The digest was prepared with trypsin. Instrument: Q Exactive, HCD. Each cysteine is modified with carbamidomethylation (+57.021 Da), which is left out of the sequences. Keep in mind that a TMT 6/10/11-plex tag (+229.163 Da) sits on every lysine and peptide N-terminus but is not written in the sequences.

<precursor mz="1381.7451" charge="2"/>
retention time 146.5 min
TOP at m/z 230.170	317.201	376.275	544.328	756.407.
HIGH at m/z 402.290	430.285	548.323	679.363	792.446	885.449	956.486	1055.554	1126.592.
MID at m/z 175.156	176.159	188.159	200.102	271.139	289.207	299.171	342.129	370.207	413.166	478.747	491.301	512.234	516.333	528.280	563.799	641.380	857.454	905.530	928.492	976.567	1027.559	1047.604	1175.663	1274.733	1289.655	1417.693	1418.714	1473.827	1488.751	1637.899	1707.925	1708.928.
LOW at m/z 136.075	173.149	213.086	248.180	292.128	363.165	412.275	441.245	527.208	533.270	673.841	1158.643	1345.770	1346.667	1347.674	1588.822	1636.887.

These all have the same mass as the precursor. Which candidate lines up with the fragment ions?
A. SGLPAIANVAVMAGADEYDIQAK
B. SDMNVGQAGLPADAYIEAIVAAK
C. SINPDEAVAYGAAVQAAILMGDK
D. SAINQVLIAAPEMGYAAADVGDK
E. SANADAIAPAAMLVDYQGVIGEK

Option C, SINPDEAVAYGAAVQAAILMGDK. Compare the matched b and y ions: 2 for A, 2 for B, 26 for C, 4 for D and 2 for E.

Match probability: 0.99
Fragment ions: 376.275 [y1], 491.301 [y2], 548.323 [y3], 679.363 [y4], 792.446 [y5], 905.530 [y6], 976.567 [y7], 1047.604 [y8], 1175.663 [y9], 1274.733 [y10], 1345.770 [y11], 1473.827 [y13], 1636.887 [y14], 1707.925 [y15], 317.201 [b1], 430.285 [b2], 544.328 [b3], 641.380 [b4], 756.407 [b5], 885.449 [b6], 956.486 [b7], 1055.554 [b8], 1126.592 [b9], 1289.655 [b10], 1346.667 [b11], 1488.751 [b13], 1158.643 [y9-NH3], 412.275 [b2-H2O], 289.207 [a1], 402.290 [a2], 516.333 [a3], 857.454 [a6], 928.492 [a7], 1027.559 [a8], 200.102 [internal QA], 213.086 [internal PD], 271.139 [internal QAA], 292.128 [internal AYG], 299.171 [internal AVQ], 342.129 [internal PDE], 363.165 [internal AYGA], 370.207 [internal AAVQ], 413.166 [internal PDEA], 512.234 [internal PDEAV], 136.075 [immonium Y], 230.170 [cleaved tag], 1347.674 [b11 iso1], 1637.899 [y14 iso1], 1708.928 [y15 iso1]